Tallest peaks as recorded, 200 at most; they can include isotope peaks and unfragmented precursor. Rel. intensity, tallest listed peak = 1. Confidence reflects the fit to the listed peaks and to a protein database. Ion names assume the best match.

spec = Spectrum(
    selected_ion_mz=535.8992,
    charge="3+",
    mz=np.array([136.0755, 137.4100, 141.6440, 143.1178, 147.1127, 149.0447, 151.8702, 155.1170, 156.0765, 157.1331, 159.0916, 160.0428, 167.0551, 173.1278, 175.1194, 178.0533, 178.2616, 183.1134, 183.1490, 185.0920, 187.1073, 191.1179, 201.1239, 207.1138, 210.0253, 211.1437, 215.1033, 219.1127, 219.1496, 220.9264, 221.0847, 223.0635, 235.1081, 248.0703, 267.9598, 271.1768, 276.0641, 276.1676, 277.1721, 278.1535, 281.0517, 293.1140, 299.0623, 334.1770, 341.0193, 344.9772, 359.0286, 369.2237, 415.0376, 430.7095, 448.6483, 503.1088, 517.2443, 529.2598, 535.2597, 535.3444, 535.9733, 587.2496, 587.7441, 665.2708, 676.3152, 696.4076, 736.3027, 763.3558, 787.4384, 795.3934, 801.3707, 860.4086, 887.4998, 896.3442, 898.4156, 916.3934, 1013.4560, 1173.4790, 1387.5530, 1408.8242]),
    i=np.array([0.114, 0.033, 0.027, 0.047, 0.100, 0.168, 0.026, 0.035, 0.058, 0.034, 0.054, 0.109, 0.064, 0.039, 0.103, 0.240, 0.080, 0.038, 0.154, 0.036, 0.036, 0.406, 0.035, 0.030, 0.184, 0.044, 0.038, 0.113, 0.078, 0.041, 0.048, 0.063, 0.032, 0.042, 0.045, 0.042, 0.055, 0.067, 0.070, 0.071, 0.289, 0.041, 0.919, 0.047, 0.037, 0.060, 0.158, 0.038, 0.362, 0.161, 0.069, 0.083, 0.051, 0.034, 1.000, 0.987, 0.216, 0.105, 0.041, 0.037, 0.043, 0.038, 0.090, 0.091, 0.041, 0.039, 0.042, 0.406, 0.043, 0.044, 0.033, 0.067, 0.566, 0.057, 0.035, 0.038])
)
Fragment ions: 1013.4560 y8 | 191.1179 a2 | 219.1127 b2 | 587.2496 y9(2+) | 147.1127 y1 | 736.3027 int PDEHWA | 278.1535 y2 | 916.3934 y7 | 1173.4790 y9 | 159.0916 imm W | 801.3707 y6 | 665.2708 int PDEHW
Assignment: AFVDC[Carbamidomethyl]PDEHWAMK
Match confidence: very strong, 99%
PTMs: carbamidomethylation on C5
Chemical formula: C71H100N18O21S2
Explained intensity: 18%
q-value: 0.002
From protein: Insulin-like growth factor 2 mRNA-binding protein 1 (Igf2bp1, O88477)
Position in protein: 40-52
Organism: Mus musculus
Residues the ladder does not order: A1-F2, V3-D4, E8-A11

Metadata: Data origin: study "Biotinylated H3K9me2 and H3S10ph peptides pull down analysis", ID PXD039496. This one is from Mus musculus. Experimental condition: strain: EGFP-SSC cell line; material: spermatogonial stem cell lysate; treatment: H3K9me2 peptide bait; time: 48 h differentiation co-culture; extract: biotin-streptavidin peptide pull-down, on-bead digest. Proteins were cut into peptides with trypsin. Run on Orbitrap Fusion Lumos. The software merged each recognised isotope cluster into one peak at charge 1.